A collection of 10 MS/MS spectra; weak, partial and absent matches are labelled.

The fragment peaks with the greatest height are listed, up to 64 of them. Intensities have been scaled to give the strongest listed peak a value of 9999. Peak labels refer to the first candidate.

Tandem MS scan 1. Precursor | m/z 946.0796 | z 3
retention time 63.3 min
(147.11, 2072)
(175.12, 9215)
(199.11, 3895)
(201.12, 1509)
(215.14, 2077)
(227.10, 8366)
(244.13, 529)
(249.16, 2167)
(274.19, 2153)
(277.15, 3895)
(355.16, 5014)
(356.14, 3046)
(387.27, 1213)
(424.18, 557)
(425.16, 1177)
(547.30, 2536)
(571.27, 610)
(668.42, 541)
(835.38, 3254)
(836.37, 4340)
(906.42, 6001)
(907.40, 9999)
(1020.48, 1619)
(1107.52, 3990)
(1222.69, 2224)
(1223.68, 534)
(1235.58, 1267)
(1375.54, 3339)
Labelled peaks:
m/z 175.12: y1
m/z 274.19: y2
m/z 387.27: y3
m/z 547.30: y4
m/z 836.37: y6
m/z 907.40: y7
m/z 1020.48: y8
m/z 1107.52: y9
m/z 1235.58: y10
m/z 277.15: b2
m/z 1375.54: b11
m/z 249.16: a2
m/z 199.11: int. EP-CO
m/z 201.12: int. SL
m/z 227.10: int. EP
m/z 355.16: int. PEQ
m/z 356.14: int. EPE
Sequence: YLLFC[Carbamidomethyl]M[Oxidation]EN[Deamidated]SAEPEQSLAC[Carbamidomethyl]Q[Deamidated]C[Carbamidomethyl]LVR
Conf.: 0.85
Modifications: carbamidomethylation on C5, oxidation on M6, deamidation on N8, carbamidomethylation on C18, deamidation on Q19 and carbamidomethylation on C20 | Formula: C119H186N30O42S4 | Intensity explained: 78% | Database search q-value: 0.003

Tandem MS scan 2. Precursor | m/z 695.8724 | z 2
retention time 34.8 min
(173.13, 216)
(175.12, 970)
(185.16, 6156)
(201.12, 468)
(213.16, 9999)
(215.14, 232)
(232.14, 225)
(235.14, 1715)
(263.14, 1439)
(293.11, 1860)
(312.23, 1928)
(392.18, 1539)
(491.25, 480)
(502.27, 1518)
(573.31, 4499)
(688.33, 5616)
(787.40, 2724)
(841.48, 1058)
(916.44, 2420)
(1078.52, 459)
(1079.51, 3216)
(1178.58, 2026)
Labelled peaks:
m/z 175.12: y1
m/z 232.14: y2
m/z 502.27: b6
m/z 573.31: b7
Sequence: TGAGKSATGNSILGR selected as M+1
Conf.: 0.40
Alternative assignments: TGAGKSATGN[Deamidated]SILGR 0.15
Either deamidation, or the instrument picked a heavier isotope.

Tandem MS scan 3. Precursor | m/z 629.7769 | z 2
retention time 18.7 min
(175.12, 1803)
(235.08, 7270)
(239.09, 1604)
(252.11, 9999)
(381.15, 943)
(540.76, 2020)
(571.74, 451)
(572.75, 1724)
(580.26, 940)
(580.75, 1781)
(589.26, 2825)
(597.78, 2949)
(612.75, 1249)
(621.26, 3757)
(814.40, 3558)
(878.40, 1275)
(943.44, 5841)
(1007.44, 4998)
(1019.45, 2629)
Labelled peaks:
m/z 175.12: y1
m/z 878.40: y7
m/z 1007.44: y8
m/z 572.75: y9²⁺
m/z 252.11: b2
m/z 381.15: b3
m/z 814.40: y7-CH4SO
m/z 943.44: y8-CH4SO
m/z 540.76: y9-CH4SO²⁺
m/z 235.08: b2-NH3
m/z 597.78: precursor-CH4SO²⁺
m/z 621.26: precursor-NH3²⁺
Sequence: NHEAQIQ[Deamidated]DM[Oxidation]R
Conf.: 0.50
Alternative assignments: NHEAQ[Deamidated]IQDM[Oxidation]R 0.40; NHEEEM[Oxidation]NALR 0.05

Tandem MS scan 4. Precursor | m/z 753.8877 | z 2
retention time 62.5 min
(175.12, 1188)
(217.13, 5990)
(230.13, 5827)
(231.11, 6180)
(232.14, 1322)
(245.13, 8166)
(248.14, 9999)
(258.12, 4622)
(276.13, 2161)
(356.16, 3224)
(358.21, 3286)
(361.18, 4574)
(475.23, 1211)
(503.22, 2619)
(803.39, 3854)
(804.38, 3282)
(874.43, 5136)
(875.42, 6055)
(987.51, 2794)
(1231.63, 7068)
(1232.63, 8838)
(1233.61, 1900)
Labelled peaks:
m/z 175.12: y1
m/z 232.14: y2
m/z 361.18: y3
m/z 803.39: y7
m/z 874.43: y8
m/z 987.51: y9
m/z 1231.63: y11
m/z 276.13: b2
m/z 258.12: b2-H2O
m/z 356.16: b3-NH3
m/z 503.22: b4-NH3
m/z 248.14: a2
m/z 217.13: int. FP-CO
m/z 245.13: int. FP
m/z 358.21: int. PFL
m/z 1232.63: y11 M+1
Sequence: QFPFLASIQNQ[Deamidated]GR
Conf.: 0.80
Alternative assignments: QFPFLASIQN[Deamidated]QGR 0.15
The doubt is over which residue is modified.

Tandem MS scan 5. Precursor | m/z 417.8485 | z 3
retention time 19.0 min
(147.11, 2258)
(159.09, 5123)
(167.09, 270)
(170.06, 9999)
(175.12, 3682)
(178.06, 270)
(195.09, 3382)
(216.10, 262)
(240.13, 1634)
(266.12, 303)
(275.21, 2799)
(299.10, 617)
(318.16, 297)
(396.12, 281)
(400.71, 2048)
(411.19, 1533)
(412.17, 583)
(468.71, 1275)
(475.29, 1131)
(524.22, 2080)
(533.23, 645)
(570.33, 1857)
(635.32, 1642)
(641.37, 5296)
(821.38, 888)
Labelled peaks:
m/z 147.11: y1
m/z 275.21: y2
m/z 475.29: y4
m/z 635.32: y5
m/z 318.16: y5²⁺
m/z 821.38: y7
m/z 411.19: y7²⁺
m/z 468.71: y8²⁺
m/z 533.23: y9²⁺
m/z 524.22: y9-H2O²⁺
m/z 412.17: precursor-NH3³⁺
m/z 159.09: W immonium
Sequence: WEN[Deamidated]GEC[Carbamidomethyl]AQ[Deamidated]KK
Conf.: 0.99
Modifications: deamidation on N3, carbamidomethylation on C6 and deamidation on Q8 | Formula: C52H78N14O20S | Intensity explained: 40% | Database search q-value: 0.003

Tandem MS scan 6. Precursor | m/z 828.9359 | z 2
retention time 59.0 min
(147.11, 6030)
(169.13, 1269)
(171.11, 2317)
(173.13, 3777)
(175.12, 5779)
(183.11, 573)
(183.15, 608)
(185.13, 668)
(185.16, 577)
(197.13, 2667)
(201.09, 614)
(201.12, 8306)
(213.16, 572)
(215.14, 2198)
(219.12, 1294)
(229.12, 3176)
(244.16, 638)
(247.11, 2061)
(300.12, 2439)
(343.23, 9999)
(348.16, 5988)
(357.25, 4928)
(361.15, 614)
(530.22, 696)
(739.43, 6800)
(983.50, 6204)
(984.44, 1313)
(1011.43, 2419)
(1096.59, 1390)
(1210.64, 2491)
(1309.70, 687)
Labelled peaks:
m/z 147.11: y1
m/z 343.23: y3
m/z 739.43: y7
m/z 983.50: y9
m/z 1096.59: y10
m/z 1210.64: y11
m/z 1309.70: y12
m/z 201.12: b2
m/z 348.16: b3
m/z 183.11: b2-H2O
m/z 173.13: a2
m/z 169.13: int. PV-CO
m/z 171.11: int. GI
m/z 197.13: int. PV
m/z 219.12: int. VM[Oxidation]-CO
m/z 247.11: int. VM[Oxidation]
m/z 361.15: int. M[Oxidation]VN
Sequence: TVM[Oxidation]VNIEN[Deamidated]PEGIPVK
Conf.: 0.98
Modifications: oxidation on M3 and deamidation on N8 | Formula: C72H121N17O25S | Intensity explained: 70% | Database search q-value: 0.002

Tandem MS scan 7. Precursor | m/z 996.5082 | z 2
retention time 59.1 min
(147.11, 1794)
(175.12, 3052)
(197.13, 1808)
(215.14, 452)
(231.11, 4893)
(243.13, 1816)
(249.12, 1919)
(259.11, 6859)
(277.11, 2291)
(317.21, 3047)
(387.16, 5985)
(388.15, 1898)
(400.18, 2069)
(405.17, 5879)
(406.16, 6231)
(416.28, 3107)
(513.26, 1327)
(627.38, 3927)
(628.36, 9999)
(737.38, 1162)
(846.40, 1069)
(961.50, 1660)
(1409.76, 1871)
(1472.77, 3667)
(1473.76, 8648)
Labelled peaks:
m/z 147.11: y1
m/z 317.21: y3
m/z 416.28: y4
m/z 628.36: y6
m/z 961.50: y9
m/z 1473.76: y14
m/z 737.38: y14²⁺
m/z 277.11: b2
m/z 405.17: b3
m/z 259.11: b2-H2O
m/z 387.16: b3-H2O
m/z 388.15: b3-NH3
m/z 249.12: a2
m/z 197.13: int. VP
m/z 400.18: int. PSSQ
m/z 513.26: int. PSSQI
Sequence: EFQLPSSQISM[Oxidation]VPN[Deamidated]VGLK selected as M+1
Conf.: 0.90
Modifications: oxidation on M11 and deamidation on N14 | Formula: C88H143N21O29S | Intensity explained: 69%

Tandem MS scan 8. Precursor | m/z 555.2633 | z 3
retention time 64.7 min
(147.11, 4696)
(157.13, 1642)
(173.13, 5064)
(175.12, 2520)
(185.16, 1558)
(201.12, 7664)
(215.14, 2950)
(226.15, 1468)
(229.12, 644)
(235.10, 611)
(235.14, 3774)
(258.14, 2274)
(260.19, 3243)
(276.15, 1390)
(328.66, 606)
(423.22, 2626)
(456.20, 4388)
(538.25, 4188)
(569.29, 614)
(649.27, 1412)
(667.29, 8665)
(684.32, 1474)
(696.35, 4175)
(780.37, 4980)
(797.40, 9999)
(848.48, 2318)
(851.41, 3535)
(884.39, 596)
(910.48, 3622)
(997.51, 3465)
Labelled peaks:
m/z 147.11: y1
m/z 276.15: y2
m/z 423.22: y3
m/z 538.25: y4
m/z 667.29: y5
m/z 780.37: y6
m/z 851.41: y7
m/z 456.20: b4
m/z 684.32: b6
m/z 884.39: b8
m/z 258.14: y2-H2O
m/z 649.27: y5-H2O
m/z 201.12: int. N[Deamidated]L-CO
m/z 226.15: int. PK
m/z 229.12: int. N[Deamidated]L
m/z 569.29: int. PKN[Deamidated]N[Deamidated]L
Sequence: DPKN[Deamidated]N[Deamidated]LEALEDFEK
Conf.: 0.90
Modifications: deamidation on N4 and deamidation on N5 | Formula: C72H110N16O29 | Intensity explained: 53% | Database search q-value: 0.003

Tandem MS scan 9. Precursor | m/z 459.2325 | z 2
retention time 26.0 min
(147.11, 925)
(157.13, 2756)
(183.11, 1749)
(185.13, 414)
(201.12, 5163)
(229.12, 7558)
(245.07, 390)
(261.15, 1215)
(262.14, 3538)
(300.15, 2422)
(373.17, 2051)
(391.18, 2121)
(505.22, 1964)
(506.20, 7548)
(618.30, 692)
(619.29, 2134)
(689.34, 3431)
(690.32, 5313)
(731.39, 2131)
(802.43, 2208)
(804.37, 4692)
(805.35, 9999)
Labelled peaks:
m/z 147.11: y1
m/z 262.14: y2
m/z 391.18: y3
m/z 505.22: y4
m/z 618.30: y5
m/z 689.34: y6
m/z 804.37: y7
m/z 229.12: b2
m/z 300.15: b3
m/z 373.17: y3-H2O
m/z 201.12: a2
m/z 157.13: int. AL-CO
m/z 185.13: int. AL
m/z 245.07: int. EN[Deamidated]
Sequence: IDALNEN[Deamidated]K
Conf.: 0.90
Alternative assignments: IDALN[Deamidated]ENK 0.05
The doubt is over which residue is modified.
Modifications: deamidation on N7 | Formula: C38H64N10O16 | Intensity explained: 54% | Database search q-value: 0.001

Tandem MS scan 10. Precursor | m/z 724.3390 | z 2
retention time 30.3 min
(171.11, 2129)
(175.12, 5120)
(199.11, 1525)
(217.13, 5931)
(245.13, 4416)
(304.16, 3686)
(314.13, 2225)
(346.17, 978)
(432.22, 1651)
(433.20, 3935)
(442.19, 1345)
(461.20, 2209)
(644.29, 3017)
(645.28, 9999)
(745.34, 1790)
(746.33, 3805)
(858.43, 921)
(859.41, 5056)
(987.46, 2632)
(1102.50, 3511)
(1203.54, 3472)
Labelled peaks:
m/z 175.12: y1
m/z 304.16: y2
m/z 433.20: y3
m/z 645.28: y5
m/z 746.33: y6
m/z 859.41: y7
m/z 987.46: y8
m/z 1102.50: y9
m/z 1203.54: y10
m/z 245.13: b2
m/z 346.17: b3
m/z 461.20: b4
m/z 217.13: a2
m/z 171.11: int. PT-CO
m/z 199.11: int. PT
m/z 314.13: int. PTD
m/z 442.19: int. PTDQ
Sequence: FPTDQLTPDQ[Deamidated]ER
Conf.: 0.90
Modifications: deamidation on Q10 | Formula: C62H94N16O24 | Intensity explained: 89% | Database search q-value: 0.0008

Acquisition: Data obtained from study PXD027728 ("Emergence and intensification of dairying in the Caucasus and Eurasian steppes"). The sample material stems from Homo sapiens. The peptides come from proteins digested with trypsin. What were the spectra measured on? Q Exactive.